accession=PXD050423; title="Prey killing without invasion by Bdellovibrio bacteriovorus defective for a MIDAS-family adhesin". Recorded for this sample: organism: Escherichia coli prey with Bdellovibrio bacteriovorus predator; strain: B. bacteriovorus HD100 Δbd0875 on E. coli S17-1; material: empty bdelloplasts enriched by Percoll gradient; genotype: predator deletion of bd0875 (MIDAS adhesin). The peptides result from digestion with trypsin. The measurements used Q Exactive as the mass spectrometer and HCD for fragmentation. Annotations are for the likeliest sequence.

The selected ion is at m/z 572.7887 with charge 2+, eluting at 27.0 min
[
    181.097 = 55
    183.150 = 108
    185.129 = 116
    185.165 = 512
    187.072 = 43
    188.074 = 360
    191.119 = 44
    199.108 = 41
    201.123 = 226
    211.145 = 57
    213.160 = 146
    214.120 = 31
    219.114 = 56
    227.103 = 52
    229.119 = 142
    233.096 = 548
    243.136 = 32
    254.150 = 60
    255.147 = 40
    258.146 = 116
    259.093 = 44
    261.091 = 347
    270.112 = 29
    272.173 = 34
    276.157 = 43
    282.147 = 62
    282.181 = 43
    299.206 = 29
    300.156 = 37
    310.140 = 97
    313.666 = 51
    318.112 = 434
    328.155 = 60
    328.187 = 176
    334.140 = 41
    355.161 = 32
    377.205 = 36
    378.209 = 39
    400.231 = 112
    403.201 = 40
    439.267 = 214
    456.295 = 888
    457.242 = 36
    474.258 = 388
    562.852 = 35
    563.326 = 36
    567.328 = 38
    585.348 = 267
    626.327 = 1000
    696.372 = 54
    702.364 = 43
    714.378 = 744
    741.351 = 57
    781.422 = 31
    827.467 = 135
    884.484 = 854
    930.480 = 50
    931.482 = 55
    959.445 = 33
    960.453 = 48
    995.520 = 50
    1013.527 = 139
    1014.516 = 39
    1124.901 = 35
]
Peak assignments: 183.150 = internal PL-CO; 185.129 = internal LA; 187.072 = internal EG; 199.108 = internal EP-CO; 211.145 = internal PL; 227.103 = internal EP; 233.096 = a(2); 243.136 = internal IE; 259.093 = internal EE; 261.091 = b(2); 282.147 = internal EGI-H2O; 282.181 = internal PLA; 300.156 = internal EGI; 318.112 = b(3); 439.267 = y(4)-NH3; 456.295 = y(4); 567.328 = y(5)-H2O; 696.372 = y(6)-H2O; 714.378 = y(6); 827.467 = y(7); 884.484 = y(8); 995.520 = y(9)-H2O; 1013.527 = y(9)
Proposed sequence: MEGIEEPLAR (confidence 99%)
Elemental formula: C48H81N13O17S | Precursor error: +3.0 ppm | Intensity explained: 52% | Measured neutral mass: 1143.563 Da
Looks chimeric with: LVDIVEPTEK (2+, m/z 571.82): 213.160 = b(2); 276.157 = y(2); 328.187 = b(3); 377.205 = y(3); 474.258 = y(4); 702.364 = y(6); 930.480 = y(8)